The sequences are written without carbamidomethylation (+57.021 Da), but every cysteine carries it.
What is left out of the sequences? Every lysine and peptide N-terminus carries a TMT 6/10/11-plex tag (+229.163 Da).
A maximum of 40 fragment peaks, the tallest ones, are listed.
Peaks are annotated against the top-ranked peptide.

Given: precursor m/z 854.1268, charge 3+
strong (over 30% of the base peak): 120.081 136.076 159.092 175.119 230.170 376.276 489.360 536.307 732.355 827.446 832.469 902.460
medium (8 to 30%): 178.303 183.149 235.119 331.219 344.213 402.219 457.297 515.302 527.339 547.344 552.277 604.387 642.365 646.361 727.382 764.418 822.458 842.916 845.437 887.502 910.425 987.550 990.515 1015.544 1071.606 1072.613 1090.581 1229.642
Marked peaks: 376.28 (y1 +K); 489.36 (y2 +I); 604.39 (y3 +D); 764.42 (y4 +C); 1071.61 (y7 +PPL); 536.31 (y7^2+); 344.21 (b1 +N); 457.30 (b2 +L); 732.36 (b4 +CD); 845.44 (b5 +L); 902.46 (b6 +G); 1015.54 (b7 +I); 1229.64 (b9 +VD); 987.55 (a7); 136.08 (imm Y); 230.17 (tag ion); 1072.61 (y7 13C)
Plausible peptides:
1) NLCDLGIVDPYPPLCDIK (0.99)
Modified residues: only the fixed ones | Molecular formula: C109[13C]8H188N24[15N]2O33S2 | Calculated monoisotopic mass: 2559.3483 Da | Error: +4.0 ppm | Matched intensity: 50% | Cleavages seen: 12 of 17 | Neutral mass: 2559.359 Da | Order not fixed by the main ion series: C3-D4, V8-D9, P10-Y11, P12-L14

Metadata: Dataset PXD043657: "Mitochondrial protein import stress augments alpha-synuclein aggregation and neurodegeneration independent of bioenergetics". Biological source: Mus musculus. Experimental condition: material: spinal cord, Triton X-100 insoluble fraction; extract: 0.5% Triton X-100 insoluble fraction. Cleavage enzyme: trypsin. Spectra were acquired on Orbitrap Fusion Lumos.